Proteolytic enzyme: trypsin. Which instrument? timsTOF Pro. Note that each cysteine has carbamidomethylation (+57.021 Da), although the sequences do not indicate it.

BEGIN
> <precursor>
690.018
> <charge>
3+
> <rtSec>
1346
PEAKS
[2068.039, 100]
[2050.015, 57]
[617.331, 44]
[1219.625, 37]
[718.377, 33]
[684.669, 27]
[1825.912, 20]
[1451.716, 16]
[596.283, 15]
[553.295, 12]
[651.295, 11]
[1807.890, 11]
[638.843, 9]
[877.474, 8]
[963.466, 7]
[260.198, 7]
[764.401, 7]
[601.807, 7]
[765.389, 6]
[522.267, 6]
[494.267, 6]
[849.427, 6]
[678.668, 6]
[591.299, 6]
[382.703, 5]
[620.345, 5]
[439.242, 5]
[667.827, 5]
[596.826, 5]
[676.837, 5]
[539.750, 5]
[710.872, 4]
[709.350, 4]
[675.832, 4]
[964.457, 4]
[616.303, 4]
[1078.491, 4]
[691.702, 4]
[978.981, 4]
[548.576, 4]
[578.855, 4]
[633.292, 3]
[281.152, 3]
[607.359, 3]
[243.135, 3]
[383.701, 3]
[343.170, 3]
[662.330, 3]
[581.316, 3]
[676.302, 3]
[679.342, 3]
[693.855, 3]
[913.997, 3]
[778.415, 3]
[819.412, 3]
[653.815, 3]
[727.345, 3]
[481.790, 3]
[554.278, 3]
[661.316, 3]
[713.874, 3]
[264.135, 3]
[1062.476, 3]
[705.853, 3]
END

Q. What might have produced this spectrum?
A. LEGVDHILLDNMTPEMLK - 0.99

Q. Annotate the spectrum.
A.
ion	m/z
y2 +LK	260.198
y5 +PEM	617.331
y6 +T	718.377
y7 +M	849.427
y8 +N	963.466
y9 +D	1078.491
y9++	539.750
y10++ +L	596.283
y16	1825.912
b2 +LE	243.135
b7	764.401
b7++	382.703
b8 +L	877.474
b8++	439.242
b10++ +LD	553.295
b11 +N	1219.625
b12++ +M	675.832
b13 +T	1451.716
y16-H2O	1807.890
b6-H2O	633.292
b11-NH3++	601.807
prec	2068.039

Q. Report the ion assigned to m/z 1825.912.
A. The ion at m/z 1825.912 is y16, corresponding to the last 16 residues (GVDHILLDNMTPEMLK), charge 1+.

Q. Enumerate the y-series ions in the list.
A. y2, y5, y6, y7, y8, y9, y10 and y16.